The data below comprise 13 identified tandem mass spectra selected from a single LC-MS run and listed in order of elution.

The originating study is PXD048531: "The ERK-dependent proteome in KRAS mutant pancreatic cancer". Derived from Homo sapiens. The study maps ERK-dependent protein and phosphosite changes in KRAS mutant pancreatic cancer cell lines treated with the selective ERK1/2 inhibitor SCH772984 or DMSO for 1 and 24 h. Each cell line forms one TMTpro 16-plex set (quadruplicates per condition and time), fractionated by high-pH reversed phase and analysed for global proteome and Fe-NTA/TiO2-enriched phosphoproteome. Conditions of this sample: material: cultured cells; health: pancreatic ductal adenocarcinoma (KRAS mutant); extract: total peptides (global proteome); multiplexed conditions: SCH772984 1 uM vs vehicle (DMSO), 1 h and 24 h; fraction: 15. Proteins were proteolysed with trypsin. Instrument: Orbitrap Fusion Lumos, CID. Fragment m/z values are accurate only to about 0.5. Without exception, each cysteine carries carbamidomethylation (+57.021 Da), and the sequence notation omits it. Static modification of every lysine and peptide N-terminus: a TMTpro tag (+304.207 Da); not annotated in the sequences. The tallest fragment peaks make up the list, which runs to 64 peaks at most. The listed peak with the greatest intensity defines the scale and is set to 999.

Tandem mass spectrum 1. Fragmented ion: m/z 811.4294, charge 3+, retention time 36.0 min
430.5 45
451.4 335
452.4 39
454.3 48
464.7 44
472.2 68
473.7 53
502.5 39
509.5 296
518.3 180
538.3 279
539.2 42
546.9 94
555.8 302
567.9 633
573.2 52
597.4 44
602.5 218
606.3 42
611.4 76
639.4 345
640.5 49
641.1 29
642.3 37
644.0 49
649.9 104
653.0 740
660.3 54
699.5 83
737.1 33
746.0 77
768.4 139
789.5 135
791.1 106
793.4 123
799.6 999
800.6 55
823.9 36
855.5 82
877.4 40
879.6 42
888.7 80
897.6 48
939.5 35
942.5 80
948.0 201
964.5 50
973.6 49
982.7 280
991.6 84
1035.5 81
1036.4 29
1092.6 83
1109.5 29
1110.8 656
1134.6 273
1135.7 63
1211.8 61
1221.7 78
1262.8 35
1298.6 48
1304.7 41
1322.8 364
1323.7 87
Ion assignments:
ion	m/z
y1	451.4
y2	538.3
y3	639.4
y4	768.4
y5	855.5
y6	942.5
y8	1110.8
y8^2	555.8
y9	1211.8
y9^2	606.3
y10	1298.6
y10^2	649.9
y11^2	699.5
y15^2	879.6
b5	877.4
b6	964.5
b7	1035.5
b7^2	518.3
b8	1134.6
b8^2	567.9
b9	1221.7
b9^2	611.4
b10	1322.8
b12^2	746.0
b13^2	789.5
b15^2	897.6
b16^2	948.0
y8-H2O	1092.6
b9-H2O^2	602.5
b10-H2O	1304.7
b10-H2O^2	653.0
b15-H2O^2	888.7
b17-H2O^2	982.7
b17^2 or y17-H2O^2	991.6
y1 M+1	452.4
y2 M+1	539.2
y3 M+1	640.5
b7 M+1	1036.4
b8 M+1	1135.7
b10 M+1	1323.7
Possible identities:
1. QNQTTSAVSTPASSETSK (prob. 99%)
Formula: C88[13C]14H172N24[15N]4O39
Monoisotopic mass: 2431.2688 Da
Bonds covered: 13 of 17
Organism: Homo sapiens
Precursor neutral mass: 2431.266 Da

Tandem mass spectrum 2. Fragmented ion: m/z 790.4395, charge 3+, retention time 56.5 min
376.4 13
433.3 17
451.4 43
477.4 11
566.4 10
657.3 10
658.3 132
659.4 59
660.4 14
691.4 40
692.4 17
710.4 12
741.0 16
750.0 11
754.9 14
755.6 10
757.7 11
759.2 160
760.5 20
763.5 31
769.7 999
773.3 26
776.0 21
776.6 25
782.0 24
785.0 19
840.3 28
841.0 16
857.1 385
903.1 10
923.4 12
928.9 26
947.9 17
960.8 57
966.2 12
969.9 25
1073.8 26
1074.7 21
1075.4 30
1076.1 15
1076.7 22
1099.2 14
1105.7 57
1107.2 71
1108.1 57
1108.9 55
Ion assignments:
ion	m/z
y7	691.4
y16^2	759.2
b3	658.3
b13^2	776.0
b3 M+1	659.4
y7 M+1	692.4
Possible identities:
1. QPQPPPPPPPAAAQPPPGAPR (prob. 90%)
Formula: C103[13C]7H170N28[15N]2O28
Monoisotopic mass: 2368.2976 Da
Bonds covered: 4 of 20
Organism: Homo sapiens
Precursor neutral mass: 2368.297 Da

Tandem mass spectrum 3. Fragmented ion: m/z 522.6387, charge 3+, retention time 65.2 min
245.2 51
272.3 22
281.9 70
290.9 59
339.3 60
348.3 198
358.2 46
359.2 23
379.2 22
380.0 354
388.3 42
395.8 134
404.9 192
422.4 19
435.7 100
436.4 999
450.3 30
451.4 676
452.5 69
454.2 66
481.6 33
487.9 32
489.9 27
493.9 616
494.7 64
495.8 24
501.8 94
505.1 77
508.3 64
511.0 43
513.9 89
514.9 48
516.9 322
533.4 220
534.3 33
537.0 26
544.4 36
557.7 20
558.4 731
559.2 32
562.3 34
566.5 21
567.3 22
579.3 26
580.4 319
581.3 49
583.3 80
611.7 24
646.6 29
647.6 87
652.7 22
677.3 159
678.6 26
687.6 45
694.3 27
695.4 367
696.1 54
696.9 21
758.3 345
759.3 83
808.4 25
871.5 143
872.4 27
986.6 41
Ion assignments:
ion	m/z
y1	451.4
y2	580.4
y3	695.4
y3^2	348.3
y4	808.4
y4^2	404.9
b2	533.4
b5	758.3
b5^2	380.0
b6	871.5
b6^2	436.4
b7	986.6
b7^2	493.9
b8^2	558.4
y2-H2O	562.3
y3-H2O	677.3
y4-H2O^2	395.8
parent-H2O^3	516.9
y1 M+1	452.5
b2 M+1	534.3
y2 M+1	581.3
b5 M+1	759.3
b6 M+1	872.4
Possible identities:
1. DLPGALDEK (prob. 99%)
Formula: C57[13C]14H118N12[15N]4O22
Monoisotopic mass: 1564.8958 Da
Bonds covered: 5 of 8
Organism: Homo sapiens
Precursor neutral mass: 1564.894 Da

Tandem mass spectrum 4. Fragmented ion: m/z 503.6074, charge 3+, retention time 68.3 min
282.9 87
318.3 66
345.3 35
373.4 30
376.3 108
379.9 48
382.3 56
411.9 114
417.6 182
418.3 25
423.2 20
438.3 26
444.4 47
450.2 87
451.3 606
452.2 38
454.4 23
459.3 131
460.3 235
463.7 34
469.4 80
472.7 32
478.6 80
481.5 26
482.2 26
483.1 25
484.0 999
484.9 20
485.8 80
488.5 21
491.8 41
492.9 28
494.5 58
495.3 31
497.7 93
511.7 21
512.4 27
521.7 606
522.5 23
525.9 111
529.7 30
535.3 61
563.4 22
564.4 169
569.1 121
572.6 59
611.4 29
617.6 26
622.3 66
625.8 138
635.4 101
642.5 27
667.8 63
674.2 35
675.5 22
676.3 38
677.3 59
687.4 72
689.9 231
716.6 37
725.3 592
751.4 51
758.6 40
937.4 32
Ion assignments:
ion	m/z
y3	345.3
y4	459.3
y6	687.4
y7^2	379.9
y8^2	444.4
b3	622.3
b4	751.4
b4^2	376.3
b5^2	411.9
b6	937.4
b6^2	469.4
b7^2	525.9
b6-H2O^2	460.3
parent-H2O^3	497.7
Possible identities:
1. MSVEADINGLR (prob. 90%)
Formula: C57[13C]7H110N16[15N]2O21S
Monoisotopic mass: 1507.7989 Da
Bonds covered: 6 of 10
Precursor neutral mass: 1507.800 Da

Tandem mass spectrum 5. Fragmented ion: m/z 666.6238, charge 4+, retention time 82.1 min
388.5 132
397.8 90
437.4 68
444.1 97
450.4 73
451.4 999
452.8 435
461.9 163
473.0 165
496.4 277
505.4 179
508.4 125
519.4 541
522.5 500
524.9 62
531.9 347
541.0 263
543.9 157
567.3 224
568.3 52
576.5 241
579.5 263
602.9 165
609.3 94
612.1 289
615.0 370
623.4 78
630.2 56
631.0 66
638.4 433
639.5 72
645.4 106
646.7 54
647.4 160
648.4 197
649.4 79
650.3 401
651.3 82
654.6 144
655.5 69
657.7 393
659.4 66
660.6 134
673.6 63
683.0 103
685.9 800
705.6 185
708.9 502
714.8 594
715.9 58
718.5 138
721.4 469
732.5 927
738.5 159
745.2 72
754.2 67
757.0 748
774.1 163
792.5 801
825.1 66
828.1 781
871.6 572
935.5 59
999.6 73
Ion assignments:
ion	m/z
y1	451.4
y2	522.5
y3	609.3
y5^2	397.8
y6^2	461.9
y8^2	541.0
y9^2	576.5
y10^2	612.1
y11^2	647.4
y12^2	683.0
y13^2	718.5
y14^2	754.2
y16^2	825.1
b11^2	650.3
b12^2	685.9
b13^2	721.4
b14^2	757.0
b15^2	792.5
b16^2	828.1
b17^2	871.6
b18^2	935.5
b19^2	999.6
y4-H2O	648.4
y7^2 or y2-NH3	505.4
Possible identities:
1. LAQQQAAAAAAAAAAASQQGSAK (prob. 99%)
Formula: C100[13C]14H193N31[15N]4O37
Monoisotopic mass: 2662.4648 Da
Bonds covered: 15 of 22
Organism: Homo sapiens
Precursor neutral mass: 2662.466 Da

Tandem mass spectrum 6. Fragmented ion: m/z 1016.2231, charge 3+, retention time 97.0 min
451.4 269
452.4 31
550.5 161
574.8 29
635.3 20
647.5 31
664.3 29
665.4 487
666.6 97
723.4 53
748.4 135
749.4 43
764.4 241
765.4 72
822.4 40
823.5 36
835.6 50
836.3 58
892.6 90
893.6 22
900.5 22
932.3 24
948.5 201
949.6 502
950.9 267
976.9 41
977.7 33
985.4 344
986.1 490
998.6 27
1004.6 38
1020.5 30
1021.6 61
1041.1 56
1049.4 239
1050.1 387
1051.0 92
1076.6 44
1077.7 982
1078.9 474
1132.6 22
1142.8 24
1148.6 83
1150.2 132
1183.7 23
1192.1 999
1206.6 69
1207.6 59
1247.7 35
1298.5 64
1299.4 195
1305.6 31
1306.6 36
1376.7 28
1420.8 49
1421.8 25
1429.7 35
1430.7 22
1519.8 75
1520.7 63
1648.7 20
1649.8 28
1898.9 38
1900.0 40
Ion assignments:
ion	m/z
y1	451.4
y2	550.5
y3	665.4
y4	764.4
y5	892.6
y6	949.6
y7	1020.5
y8	1148.6
y8^2	574.8
y9	1247.7
y10	1376.7
y16^2	985.4
y19^2	1150.2
y20^2	1206.6
b3	635.3
b4	748.4
b5	835.6
b6	948.5
b7	1077.7
b11	1429.7
b14^2	900.5
b15	1898.9
b17^2	1049.4
b20^2	1192.1
y3-H2O	647.5
y1 M+1	452.4
y3 M+1	666.6
b4 M+1	749.4
y4 M+1	765.4
y5 M+1	893.6
b7 M+1	1078.9
b11 M+1	1430.7
b15 M+1	1900.0
Possible identities:
1. NTDISIEPPSAQLEVQAGQVDVK (prob. 99%)
Formula: C120[13C]14H222N30[15N]4O45
Monoisotopic mass: 3045.6479 Da
Bonds covered: 16 of 22
Organism: Homo sapiens
Precursor neutral mass: 3045.647 Da

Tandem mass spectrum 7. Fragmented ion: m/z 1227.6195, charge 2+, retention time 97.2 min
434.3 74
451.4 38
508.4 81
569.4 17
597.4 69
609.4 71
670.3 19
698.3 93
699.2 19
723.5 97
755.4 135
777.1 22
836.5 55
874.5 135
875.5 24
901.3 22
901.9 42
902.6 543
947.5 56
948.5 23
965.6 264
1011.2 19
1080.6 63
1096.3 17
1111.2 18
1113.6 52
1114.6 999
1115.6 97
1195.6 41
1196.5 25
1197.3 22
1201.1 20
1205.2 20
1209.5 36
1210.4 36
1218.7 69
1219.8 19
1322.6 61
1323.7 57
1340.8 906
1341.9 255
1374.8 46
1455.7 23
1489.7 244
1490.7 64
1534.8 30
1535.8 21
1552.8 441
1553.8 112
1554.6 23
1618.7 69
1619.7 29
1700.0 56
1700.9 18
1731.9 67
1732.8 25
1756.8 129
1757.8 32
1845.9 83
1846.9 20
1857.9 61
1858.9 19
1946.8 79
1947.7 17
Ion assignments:
ion	m/z
y1	451.4
y2	508.4
y3	609.4
y4	723.5
y5	836.5
y6	965.6
y7	1080.6
y9	1340.8
y10	1455.7
y11	1552.8
y11^2	777.1
y12	1700.0
y13	1756.8
y14	1857.9
b2	597.4
b3	698.3
b4	755.4
b5	902.6
b7	1114.6
b9	1374.8
b10	1489.7
b11	1618.7
b12	1731.9
b13	1845.9
b14	1946.8
y6-H2O	947.5
y9-H2O	1322.6
y11-H2O	1534.8
a2	569.4
a5	874.5
parent-H2O^2	1218.7
b3 M+1	699.2
b7 M+1	1115.6
y9 M+1	1341.9
b10 M+1	1490.7
y11 M+1	1553.8
b11 M+1	1619.7
y12 M+1	1700.9
b12 M+1	1732.8
y13 M+1	1757.8
b13 M+1	1846.9
y14 M+1	1858.9
b14 M+1	1947.7
Possible identities:
1. EYTGFPDPYDELNTGK (prob. 99%)
Formula: C99[13C]14H166N20[15N]4O36
Monoisotopic mass: 2453.2248 Da
Bonds covered: 13 of 15
Organism: Homo sapiens
Precursor neutral mass: 2453.224 Da

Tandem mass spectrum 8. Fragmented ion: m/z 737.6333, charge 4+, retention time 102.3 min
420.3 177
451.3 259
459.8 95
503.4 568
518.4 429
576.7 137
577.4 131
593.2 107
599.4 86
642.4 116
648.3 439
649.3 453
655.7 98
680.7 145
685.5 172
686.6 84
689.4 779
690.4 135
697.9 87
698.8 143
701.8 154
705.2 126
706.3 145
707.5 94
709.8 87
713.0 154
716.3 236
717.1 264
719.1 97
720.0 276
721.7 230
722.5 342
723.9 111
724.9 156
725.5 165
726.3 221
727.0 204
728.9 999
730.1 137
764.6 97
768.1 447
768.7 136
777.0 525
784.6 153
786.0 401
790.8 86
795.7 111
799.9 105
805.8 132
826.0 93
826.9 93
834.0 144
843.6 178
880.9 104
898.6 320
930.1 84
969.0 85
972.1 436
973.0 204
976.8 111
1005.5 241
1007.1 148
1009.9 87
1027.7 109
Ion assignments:
ion	m/z
y4	420.3
y9	1005.5
y9^2	503.4
y12^2	689.4
b9^2	649.3
b12^2	786.0
b14^2	898.6
b15^2	972.1
b12-H2O^2	777.0
Possible identities:
1. GHNGWVTQIATTPQFPDM[+15.9949]ILSASR (prob. 90%)
Formula: C124[13C]7H204N34[15N]2O39S
Monoisotopic mass: 2946.4983 Da
Bonds covered: 5 of 23
Organism: Homo sapiens
Precursor neutral mass: 2946.504 Da

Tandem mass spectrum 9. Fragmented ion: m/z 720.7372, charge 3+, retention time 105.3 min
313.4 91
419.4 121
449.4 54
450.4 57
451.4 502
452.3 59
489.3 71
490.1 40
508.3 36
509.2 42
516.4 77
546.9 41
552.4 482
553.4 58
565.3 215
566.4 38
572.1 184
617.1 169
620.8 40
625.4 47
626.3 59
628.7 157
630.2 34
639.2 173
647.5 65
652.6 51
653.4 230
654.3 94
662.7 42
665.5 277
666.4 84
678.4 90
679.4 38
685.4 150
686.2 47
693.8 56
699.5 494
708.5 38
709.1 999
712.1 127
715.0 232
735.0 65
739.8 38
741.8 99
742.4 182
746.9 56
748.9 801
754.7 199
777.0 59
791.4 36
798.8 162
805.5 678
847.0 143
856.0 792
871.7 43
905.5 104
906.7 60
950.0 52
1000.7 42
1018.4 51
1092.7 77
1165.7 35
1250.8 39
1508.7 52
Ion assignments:
ion	m/z
y4	508.3
y5	565.3
y6	678.4
y7	791.4
y8	905.5
y9	1018.4
y10	1165.7
y12^2	662.7
y14^2	754.7
y16^2	871.7
b2	516.4
b3	653.4
b8^2	572.1
b9^2	628.7
b10^2	685.4
b11^2	741.8
b12^2	798.8
b15^2	950.0
y9-H2O	1000.7
a3	625.4
b1 or b5^2	419.4
parent-H2O^3	715.0
y5 M+1	566.4
b3 M+1	654.3
y6 M+1	679.4
y8 M+1	906.7
Possible identities:
1. NPHPSSAFLNLIGFVSR (prob. 99%)
Formula: C93[13C]7H155N25[15N]2O26
Monoisotopic mass: 2159.1812 Da
Bonds covered: 12 of 16
Organism: Homo sapiens
Precursor neutral mass: 2159.190 Da

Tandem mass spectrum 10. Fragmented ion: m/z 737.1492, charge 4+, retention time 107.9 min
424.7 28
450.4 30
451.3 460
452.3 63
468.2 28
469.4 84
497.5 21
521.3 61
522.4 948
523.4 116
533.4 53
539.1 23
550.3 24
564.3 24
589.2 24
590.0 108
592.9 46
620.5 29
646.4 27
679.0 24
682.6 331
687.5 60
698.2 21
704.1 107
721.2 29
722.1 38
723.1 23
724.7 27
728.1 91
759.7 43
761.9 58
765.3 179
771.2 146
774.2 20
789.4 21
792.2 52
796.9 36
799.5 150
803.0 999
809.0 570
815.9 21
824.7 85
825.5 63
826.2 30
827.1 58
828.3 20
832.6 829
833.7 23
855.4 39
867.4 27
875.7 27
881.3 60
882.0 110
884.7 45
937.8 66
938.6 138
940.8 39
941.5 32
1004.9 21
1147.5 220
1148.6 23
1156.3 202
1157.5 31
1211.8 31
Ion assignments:
ion	m/z
y1	451.3
y2	522.4
y12^2	792.2
y14^2	884.7
b1	468.2
b6^2	469.4
b8^2	590.0
b10^2	682.6
b19^2	1156.3
b2-H2O	521.3
y1 M+1	452.3
y2 M+1	523.4
Possible identities:
1. YAPTEAQLNAVDALIDSM[+15.9949]SLAK (prob. 99%)
Formula: C117[13C]14H215N27[15N]4O42S
Monoisotopic mass: 2944.5713 Da
Bonds covered: 7 of 21
Organism: Homo sapiens
Precursor neutral mass: 2944.568 Da

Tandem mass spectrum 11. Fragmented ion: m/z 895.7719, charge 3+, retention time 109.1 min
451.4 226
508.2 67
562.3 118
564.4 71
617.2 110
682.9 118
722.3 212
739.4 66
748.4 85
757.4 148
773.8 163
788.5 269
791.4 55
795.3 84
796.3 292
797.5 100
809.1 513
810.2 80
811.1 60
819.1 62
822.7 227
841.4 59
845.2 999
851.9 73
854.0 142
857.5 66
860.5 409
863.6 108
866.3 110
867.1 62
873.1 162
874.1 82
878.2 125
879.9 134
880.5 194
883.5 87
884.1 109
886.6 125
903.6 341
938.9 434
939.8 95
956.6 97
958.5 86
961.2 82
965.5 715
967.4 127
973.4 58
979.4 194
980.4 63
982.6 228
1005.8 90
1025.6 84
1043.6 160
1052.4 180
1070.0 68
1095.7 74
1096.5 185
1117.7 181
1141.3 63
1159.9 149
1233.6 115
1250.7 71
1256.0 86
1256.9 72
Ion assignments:
ion	m/z
y4	562.3
y5	722.3
y6	809.1
y7	880.5
y8	979.4
b9	1250.7
b13^2	854.0
b14^2	903.6
b15^2	938.9
b16^2	982.6
b20^2	1256.0
y6-H2O	791.4
b12-H2O^2	788.5
b13-H2O^2	845.2
y6 M+1	810.2
y8 M+1	980.4
Possible identities:
1. AEDDIDSSILETLVASCCNLR (prob. 90%)
Formula: C104[13C]7H186N28[15N]2O42S2
Monoisotopic mass: 2684.2958 Da
Bonds covered: 7 of 20
Organism: Homo sapiens
Precursor neutral mass: 2684.294 Da

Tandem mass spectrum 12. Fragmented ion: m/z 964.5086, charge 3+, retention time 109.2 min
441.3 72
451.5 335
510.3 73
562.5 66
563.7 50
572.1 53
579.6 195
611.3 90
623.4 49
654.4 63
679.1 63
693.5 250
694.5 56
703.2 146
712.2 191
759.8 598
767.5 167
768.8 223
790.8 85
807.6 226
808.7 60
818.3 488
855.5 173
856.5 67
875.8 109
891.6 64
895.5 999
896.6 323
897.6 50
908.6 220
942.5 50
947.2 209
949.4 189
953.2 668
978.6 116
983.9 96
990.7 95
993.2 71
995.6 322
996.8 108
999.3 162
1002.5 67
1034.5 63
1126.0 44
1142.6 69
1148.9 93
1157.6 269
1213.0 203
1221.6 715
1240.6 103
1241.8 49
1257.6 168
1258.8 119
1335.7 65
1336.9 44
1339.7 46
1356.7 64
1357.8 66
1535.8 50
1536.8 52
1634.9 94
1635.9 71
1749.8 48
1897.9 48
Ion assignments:
ion	m/z
y1	451.5
y2	579.6
y3	693.5
y4	807.6
y5	908.6
y6	995.6
y7	1142.6
y7^2	572.1
y8	1257.6
y9	1356.7
y9^2	679.1
y15^2	999.3
b3	654.4
b4	767.5
b5	895.5
b9	1335.7
b10^2	712.2
b11	1535.8
b11^2	768.8
b12	1634.9
b12^2	818.3
b13^2	875.8
b14^2	949.4
y2-NH3	562.5
y5-NH3	891.6
y6-NH3	978.6
y8-NH3	1240.6
y9-NH3	1339.7
b10-H2O^2	703.2
b11-H2O^2	759.8
y3 M+1	694.5
y4 M+1	808.7
b5 M+1	896.6
b9 M+1	1336.9
y9 M+1	1357.8
b11 M+1	1536.8
b12 M+1	1635.9
Possible identities:
1. AMFLQPDLDSLVDFSTNNQK (prob. 99%)
Formula: C116[13C]14H205N27[15N]4O40S
Monoisotopic mass: 2890.5032 Da
Bonds covered: 14 of 19
Organism: Homo sapiens
Precursor neutral mass: 2890.504 Da

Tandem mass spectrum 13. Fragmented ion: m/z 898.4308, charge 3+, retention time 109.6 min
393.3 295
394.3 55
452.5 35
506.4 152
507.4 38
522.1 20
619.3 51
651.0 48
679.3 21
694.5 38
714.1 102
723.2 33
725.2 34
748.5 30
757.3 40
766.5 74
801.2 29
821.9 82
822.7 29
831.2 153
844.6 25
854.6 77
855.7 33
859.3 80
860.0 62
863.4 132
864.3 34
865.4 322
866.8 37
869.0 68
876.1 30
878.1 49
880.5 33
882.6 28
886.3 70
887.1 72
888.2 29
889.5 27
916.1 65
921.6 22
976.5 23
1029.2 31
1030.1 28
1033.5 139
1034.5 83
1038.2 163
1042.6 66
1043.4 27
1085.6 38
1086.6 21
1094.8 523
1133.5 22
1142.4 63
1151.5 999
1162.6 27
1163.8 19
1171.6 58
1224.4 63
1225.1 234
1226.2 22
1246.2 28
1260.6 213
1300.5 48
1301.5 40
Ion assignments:
ion	m/z
y3	393.3
y4	506.4
y5	619.3
y6	748.5
y7	863.4
y9	1033.5
y10	1162.6
b1	452.5
b4	854.6
b6	1042.6
b7	1171.6
b11^2	766.5
b12^2	831.2
b13^2	859.3
b14^2	916.1
b16^2	1038.2
b17^2	1094.8
b18^2	1151.5
b10-H2O^2	714.1
b12-H2O^2	821.9
y3 M+1	394.3
y4 M+1	507.4
b4 M+1	855.7
y7 M+1	864.3
y9 M+1	1034.5
b6 M+1	1043.4
y10 M+1	1163.8
Possible identities:
1. FCLEGMEESGSEGLDELIFAR (prob. 99%)
Formula: C110[13C]7H182N26[15N]2O40S2
Monoisotopic mass: 2692.2685 Da
Bonds covered: 12 of 20
Organism: Homo sapiens
Precursor neutral mass: 2692.271 Da